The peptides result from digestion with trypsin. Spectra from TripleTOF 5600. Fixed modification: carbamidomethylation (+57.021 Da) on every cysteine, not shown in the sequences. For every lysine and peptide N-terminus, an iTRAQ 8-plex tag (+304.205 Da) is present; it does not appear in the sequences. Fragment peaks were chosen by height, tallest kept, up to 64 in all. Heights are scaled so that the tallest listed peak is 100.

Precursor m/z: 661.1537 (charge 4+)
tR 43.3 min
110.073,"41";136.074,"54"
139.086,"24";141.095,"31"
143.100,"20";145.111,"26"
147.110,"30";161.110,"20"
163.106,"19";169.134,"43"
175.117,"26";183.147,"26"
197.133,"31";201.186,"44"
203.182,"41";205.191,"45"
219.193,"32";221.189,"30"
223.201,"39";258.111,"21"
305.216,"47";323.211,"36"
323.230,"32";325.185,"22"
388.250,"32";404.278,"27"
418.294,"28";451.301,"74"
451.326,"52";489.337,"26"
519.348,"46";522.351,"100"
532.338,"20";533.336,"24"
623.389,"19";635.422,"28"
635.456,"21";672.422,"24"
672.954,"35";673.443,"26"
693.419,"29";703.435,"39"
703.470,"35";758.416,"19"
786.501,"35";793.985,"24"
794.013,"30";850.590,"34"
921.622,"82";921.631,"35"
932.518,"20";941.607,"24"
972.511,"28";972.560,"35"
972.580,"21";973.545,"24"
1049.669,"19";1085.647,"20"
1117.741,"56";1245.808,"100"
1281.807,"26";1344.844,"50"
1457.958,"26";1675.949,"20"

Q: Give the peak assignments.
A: 136.074 [immonium Y]; 325.185 [internal-PVQ]; 451.326 [y1]; 522.351 [y2]; 672.954 [b7^2]; 794.013 [b9^2]; 850.590 [b2]; 921.631 [b3]; 1117.741 [b5]; 1245.808 [b6]; 1457.958 [b8]

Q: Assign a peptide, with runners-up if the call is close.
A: KLAPVQVLEYGEAIAK
Match confidence: 0.95

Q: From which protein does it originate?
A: Sorbin and SH3 domain containing 1 (SORBS1, A0ABI7WUS8), residues 1036 to 1051.